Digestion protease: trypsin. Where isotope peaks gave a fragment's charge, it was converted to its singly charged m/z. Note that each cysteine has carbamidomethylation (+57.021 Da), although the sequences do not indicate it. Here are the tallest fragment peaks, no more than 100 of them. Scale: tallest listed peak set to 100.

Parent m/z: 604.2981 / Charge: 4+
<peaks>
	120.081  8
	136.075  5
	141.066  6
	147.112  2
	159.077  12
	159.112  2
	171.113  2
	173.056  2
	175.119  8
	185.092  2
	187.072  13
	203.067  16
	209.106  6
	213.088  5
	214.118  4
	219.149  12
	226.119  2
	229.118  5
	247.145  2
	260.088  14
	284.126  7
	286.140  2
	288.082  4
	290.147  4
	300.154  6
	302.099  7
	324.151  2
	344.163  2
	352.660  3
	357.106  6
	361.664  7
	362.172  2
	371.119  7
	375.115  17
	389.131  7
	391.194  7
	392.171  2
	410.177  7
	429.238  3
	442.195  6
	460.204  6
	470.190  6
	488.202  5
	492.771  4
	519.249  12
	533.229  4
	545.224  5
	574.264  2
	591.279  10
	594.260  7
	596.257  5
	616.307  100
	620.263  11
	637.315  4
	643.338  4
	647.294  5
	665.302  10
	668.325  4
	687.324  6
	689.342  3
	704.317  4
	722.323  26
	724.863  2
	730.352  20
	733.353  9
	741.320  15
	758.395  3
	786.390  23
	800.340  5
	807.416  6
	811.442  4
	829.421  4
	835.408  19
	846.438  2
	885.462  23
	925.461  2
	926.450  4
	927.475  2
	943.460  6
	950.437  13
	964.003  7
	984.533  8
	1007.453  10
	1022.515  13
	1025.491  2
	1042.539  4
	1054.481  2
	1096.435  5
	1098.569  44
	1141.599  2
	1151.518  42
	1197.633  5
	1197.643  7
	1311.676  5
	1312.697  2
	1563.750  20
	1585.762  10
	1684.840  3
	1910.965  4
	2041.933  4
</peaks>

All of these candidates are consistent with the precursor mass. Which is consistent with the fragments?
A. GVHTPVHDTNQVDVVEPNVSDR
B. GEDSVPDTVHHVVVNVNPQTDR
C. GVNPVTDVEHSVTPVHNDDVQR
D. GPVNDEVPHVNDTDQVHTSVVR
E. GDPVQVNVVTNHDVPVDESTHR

B, which is GEDSVPDTVHHVVVNVNPQTDR. Matched b and y fragment ions: 3 for A, 19 for B, 3 for C, 4 for D and 3 for E.

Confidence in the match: very strong
Identified fragments: 175.119 y1, 290.147 y2, 391.194 y3, 519.249 y4, 616.307 y5, 730.352 y6, 829.421 y7, 943.460 y8, 1042.539 y9, 1141.599 y10, 964.003 y17 2+, 786.390 y21 3+, 187.072 b2, 302.099 b3, 389.131 b4, 488.202 b5, 392.171 b11 3+, 1585.762 b15, 1684.840 b16, 925.461 y8-H2O, 1025.491 y9-NH3, 371.119 b4-H2O, 470.190 b5-H2O, 159.077 a2, 460.204 a5, 442.195 internal-PQTD, 687.324 internal-PDTVHH